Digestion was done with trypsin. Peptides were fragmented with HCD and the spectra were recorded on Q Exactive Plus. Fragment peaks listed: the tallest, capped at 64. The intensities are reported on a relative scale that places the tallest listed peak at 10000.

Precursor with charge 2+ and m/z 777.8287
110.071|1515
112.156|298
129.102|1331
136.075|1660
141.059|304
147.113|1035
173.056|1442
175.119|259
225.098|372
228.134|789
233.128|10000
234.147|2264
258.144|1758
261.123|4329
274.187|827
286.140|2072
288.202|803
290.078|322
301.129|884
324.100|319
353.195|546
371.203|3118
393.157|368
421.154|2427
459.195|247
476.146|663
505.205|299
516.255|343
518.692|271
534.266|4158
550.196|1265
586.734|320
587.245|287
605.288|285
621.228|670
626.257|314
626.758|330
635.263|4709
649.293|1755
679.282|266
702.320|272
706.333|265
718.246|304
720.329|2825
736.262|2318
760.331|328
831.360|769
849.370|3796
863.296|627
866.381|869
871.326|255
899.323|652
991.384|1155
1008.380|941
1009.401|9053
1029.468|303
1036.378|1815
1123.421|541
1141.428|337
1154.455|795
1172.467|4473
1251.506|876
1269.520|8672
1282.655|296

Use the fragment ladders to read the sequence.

A neutral mass of 1553.643 Da follows from the precursor at m/z 777.8287 with charge 2+.

y-ion ladder, read starting at the C-terminus, from H2O plus a proton (19.018):
y1 147.113: +128.095 = K
y2 234.147: +87.034 = S
y3 371.203: +137.056 = H
y4 534.266: +163.063 = Y
y5 649.293: +115.027 = D
y6 720.329: +71.036 = A
y7 849.370: +129.041 = E
y8 1009.401: +160.031 = C(+57.02)
y9 1172.467: +163.066 = Y
y10 1269.520: +97.053 = P
Between the last y ion and the whole peptide (MH+): 285.13 = a gap (could be E + R, or V + W, in either order)

Reading the b ions from the N-terminus, with a proton (1.007) as the start:
b2 173.056: +172.049 = a gap (could be D + G, in either order)
b3 286.140: +113.084 = L/I

The steps fix [172.049]LPYC[+57.0215]EADYHSK, where a mass stands for residues that they leave open. Leu and Ile weigh the same, so both are written L.

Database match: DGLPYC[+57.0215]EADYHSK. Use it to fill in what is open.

DG weighs 172.048, for the gap of 172.049.
Peptide mass: 1553.646 Da (calculated).

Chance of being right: 0.99
Fragment assignments: imm(H) at 110.071, y1-H2O at 129.102, imm(Y) at 136.075, y1 at 147.113, b2 at 173.056, internal HS at 225.098, internal PY-CO at 233.128, y2 at 234.147, a3 at 258.144, internal PY at 261.123, b3 at 286.140, internal C[+57.0215]E at 290.078, internal YH at 301.129, internal YC[+57.0215] at 324.100, y3-H2O at 353.195, y3 at 371.203, internal PYC[+57.0215] at 421.154, internal C[+57.0215]EAD at 476.146, y8 2+ at 505.205, y4-H2O at 516.255, y4 at 534.266, internal PYC[+57.0215]E at 550.196, y9 2+ at 586.734, y10-H2O 2+ at 626.257, y10-H2O 2+ M+1 at 626.758, y10 2+ at 635.263, y5 at 649.293, y6-H2O at 702.320, y6 at 720.329, internal PYC[+57.0215]EAD at 736.262, y7-H2O at 831.360, y7 at 849.370, y8-H2O at 991.384, y8 at 1009.401, y9-H2O at 1154.455, y9 at 1172.467, y10-H2O at 1251.506, y10 at 1269.520